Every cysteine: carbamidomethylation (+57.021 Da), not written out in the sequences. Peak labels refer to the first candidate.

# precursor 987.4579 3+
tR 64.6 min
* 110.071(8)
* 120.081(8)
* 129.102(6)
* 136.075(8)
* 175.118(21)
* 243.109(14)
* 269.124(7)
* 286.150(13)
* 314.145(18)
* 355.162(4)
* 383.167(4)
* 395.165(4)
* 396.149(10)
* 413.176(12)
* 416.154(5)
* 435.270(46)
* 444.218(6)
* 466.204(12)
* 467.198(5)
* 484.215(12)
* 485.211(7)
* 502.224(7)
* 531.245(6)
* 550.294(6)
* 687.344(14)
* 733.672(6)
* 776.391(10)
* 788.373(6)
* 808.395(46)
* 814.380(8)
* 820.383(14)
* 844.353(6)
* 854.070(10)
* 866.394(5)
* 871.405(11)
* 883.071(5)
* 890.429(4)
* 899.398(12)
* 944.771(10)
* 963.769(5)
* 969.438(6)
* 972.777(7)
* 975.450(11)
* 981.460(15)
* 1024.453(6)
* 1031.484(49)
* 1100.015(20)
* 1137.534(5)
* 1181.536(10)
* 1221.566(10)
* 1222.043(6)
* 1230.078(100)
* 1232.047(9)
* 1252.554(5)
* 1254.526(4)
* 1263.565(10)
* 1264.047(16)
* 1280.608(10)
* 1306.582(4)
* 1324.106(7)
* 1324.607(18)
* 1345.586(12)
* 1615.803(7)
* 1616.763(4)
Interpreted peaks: 175.118 y1+ | 435.270 y3+ | 550.294 y4+ | 776.391 y6+ | 890.429 y7+ | 1615.803 y13+ | 808.395 y13++ | 1031.484 y17++ | 1100.015 y18++ | 1181.536 y19++ | 1230.078 y20++ | 1280.608 y21++ | 1324.106 y22++ | 944.771 y25+++ | 243.109 b4+ | 314.145 b5+ | 502.224 b7+ | 899.398 b10+ | 1345.586 b14+ | 1263.565 b24++ | 1221.566 y20-NH3++ | 383.167 b6-H2O+ | 484.215 b7-H2O+ | 1254.526 b24-H2O++ | 286.150 a5+ | 871.405 a10+ | 981.460 precursor-H2O+++ | 485.211 int(PYHS) | 110.071 imm(H) | 120.081 imm(F) | 136.075 imm(Y) | 1324.607 y22++ isotope
Proposed sequence: AGGGASTPYHSPFDTGYTFRNPEDIFR
Est. probability: 99%
Competing matches: none found
Modified residues: none; Molecular formula: C133H186N36O42; Calculated mass: 2959.3525 Da; Mass error: -0.2 ppm; Bonds covered: 14 of 26; Organism: Homo sapiens

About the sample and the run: Sampled organism(s): Homo sapiens. Sample conditions: material: ejaculated spermatozoa. enzyme=trypsin. These are HCD spectra.